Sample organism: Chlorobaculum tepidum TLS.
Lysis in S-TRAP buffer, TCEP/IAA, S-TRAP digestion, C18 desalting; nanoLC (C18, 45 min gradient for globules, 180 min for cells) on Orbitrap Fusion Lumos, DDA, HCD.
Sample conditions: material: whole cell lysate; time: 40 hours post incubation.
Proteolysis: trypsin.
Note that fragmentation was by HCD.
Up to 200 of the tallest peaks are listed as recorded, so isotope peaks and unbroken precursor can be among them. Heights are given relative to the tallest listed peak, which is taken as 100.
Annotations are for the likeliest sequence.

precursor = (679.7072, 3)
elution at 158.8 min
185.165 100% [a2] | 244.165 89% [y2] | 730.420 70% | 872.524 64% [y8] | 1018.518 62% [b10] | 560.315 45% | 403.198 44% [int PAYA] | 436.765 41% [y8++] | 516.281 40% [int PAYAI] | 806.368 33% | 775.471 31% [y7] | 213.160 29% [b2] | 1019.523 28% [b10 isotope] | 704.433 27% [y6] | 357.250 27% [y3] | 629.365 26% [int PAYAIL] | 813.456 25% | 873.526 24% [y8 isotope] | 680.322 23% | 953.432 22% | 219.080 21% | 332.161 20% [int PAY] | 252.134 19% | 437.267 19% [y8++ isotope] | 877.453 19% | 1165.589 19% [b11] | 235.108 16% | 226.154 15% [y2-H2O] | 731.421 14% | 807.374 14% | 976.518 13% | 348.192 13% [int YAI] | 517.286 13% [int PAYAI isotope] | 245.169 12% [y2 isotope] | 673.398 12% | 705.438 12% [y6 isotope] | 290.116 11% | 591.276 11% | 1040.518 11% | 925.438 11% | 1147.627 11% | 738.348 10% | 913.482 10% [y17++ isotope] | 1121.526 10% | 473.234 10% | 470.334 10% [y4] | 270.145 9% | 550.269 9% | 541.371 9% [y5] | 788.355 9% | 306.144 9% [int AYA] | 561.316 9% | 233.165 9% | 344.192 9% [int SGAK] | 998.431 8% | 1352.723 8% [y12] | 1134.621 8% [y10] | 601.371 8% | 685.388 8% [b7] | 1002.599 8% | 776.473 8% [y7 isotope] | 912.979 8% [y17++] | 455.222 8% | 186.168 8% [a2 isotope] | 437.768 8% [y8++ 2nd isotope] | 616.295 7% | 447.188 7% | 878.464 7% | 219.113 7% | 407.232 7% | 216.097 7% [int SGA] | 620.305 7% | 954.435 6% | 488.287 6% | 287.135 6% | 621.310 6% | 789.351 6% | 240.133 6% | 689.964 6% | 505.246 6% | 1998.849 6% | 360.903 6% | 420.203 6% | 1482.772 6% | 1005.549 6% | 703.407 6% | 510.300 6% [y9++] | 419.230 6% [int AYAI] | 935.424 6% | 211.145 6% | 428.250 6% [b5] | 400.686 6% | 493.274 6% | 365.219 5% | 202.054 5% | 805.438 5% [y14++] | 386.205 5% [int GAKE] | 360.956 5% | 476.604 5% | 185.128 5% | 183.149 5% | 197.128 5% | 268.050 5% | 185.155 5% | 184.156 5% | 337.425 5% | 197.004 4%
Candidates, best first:
- VISGAKEFADFPAYAILPK (confidence 0.99)
Chemical formula: C98H149N21O26; Mass error: +0.7 ppm; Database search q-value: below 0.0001; From protein: Photosystem P840 reaction center, large subunit (CT2020, Q8KAY0); Protein positions: 339-357; Taxon: Chlorobaculum tepidum; Precursor neutral mass: 2036.100 Da; Residues the ladder does not order: V1-I2, S3-A5, K6-E7, F8-A9, P18-K19
Probable second peptide in the scan: AM(ox)AFLADDFYM(ox)GLSQAVR (3+), giving b2 219.080, b3 290.116, b5 550.269, y5 560.315, b6 621.310, y6 673.398, y7 730.420, y8 877.453, b9 998.431, y9 1040.518